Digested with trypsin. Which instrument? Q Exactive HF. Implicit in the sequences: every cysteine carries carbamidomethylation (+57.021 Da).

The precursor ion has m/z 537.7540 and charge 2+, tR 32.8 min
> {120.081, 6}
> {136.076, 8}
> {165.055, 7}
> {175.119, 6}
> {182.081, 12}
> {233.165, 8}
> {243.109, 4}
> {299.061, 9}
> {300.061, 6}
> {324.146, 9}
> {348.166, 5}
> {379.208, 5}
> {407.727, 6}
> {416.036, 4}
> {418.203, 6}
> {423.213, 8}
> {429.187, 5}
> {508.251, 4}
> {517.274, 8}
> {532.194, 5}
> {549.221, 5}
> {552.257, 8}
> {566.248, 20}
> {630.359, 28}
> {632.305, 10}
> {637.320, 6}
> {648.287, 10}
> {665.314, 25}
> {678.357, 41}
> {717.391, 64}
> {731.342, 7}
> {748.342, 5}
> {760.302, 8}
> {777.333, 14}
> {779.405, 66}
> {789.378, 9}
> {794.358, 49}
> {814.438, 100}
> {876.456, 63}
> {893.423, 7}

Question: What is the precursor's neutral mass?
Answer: 1073.493 Da [(m/z − 1.00728) × 2].

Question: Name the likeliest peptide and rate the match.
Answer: NQWHVEVY [99%]

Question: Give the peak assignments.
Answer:
b(6)	794.36
b(5)	665.31
b(4)	566.25
b(6)-NH3	777.33
y(1)	182.08
b(5)-NH3	648.29
WHV internal	423.21
immonium Y	136.08
WHVE internal	552.26
b(7)	893.42
a(5)	637.32
b(3)	429.19
b(4)-NH3	549.22
b(2)	243.11

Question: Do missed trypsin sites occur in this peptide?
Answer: No missed cleavages.